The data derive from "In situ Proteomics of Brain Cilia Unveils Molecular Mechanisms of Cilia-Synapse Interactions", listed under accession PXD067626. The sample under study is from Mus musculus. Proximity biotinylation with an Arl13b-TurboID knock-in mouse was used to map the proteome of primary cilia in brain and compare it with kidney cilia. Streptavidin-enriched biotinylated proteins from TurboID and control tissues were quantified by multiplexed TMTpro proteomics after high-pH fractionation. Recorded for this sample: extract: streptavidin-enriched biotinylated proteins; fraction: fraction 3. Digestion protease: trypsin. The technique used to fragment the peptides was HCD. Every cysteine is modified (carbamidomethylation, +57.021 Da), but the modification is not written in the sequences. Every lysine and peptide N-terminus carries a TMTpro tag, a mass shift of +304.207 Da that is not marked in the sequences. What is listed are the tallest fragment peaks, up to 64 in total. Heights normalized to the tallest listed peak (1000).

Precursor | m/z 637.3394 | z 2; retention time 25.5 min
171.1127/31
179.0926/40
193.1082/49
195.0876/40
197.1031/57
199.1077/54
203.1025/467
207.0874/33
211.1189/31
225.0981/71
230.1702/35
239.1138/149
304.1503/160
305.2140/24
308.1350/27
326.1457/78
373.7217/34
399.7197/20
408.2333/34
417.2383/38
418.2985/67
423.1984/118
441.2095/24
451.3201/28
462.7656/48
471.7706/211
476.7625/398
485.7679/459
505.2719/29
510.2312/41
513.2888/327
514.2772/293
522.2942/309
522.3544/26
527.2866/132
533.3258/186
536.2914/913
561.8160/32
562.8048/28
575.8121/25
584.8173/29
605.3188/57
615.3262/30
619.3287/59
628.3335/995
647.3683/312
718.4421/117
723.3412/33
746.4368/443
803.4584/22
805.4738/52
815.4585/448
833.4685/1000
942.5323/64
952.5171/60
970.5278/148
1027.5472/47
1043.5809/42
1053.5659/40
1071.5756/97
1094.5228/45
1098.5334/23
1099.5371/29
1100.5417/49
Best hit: LDNVSHTPS
Match confidence: confident
Not ruled out: none found
Modifications: only the fixed ones | Elemental formula: C48[13C]7H89N13[15N]2O19 | Theoretical neutral mass: 1272.6635 Da | Explained intensity: 79% | Bond coverage: 8 of 8 | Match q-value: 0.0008 | Observed mass: 1272.664 Da | Stretches of unproven order: none
Assignments: 171.1127: internal TP-CO | 197.1031: internal SH-CO | 199.1077: internal TP | 203.1025: y2 | 207.0874: internal SH-H2O | 211.1189: internal HT-CO | 225.0981: internal SH | 239.1138: internal HT | 304.1503: y3 | 305.2140: whole tag | 308.1350: internal SHT-H2O | 326.1457: internal SHT | 418.2985: b1 | 423.1984: y4-H2O | 441.2095: y4 | 476.7625: b6-H2O^2 | 485.7679: b6^2 | 510.2312: y5-H2O | 527.2866: b7-H2O^2 | 533.3258: b2 | 536.2914: b7^2 | 575.8121: b8-H2O^2 | 584.8173: b8^2 | 628.3335: precursor-H2O^2 | 647.3683: b3 | 718.4421: a4 | 723.3412: y7-H2O | 746.4368: b4 | 805.4738: a5 | 815.4585: b5-H2O | 833.4685: b5 | 942.5323: a6 | 952.5171: b6-H2O | 970.5278: b6 | 1043.5809: a7 | 1053.5659: b7-H2O | 1071.5756: b7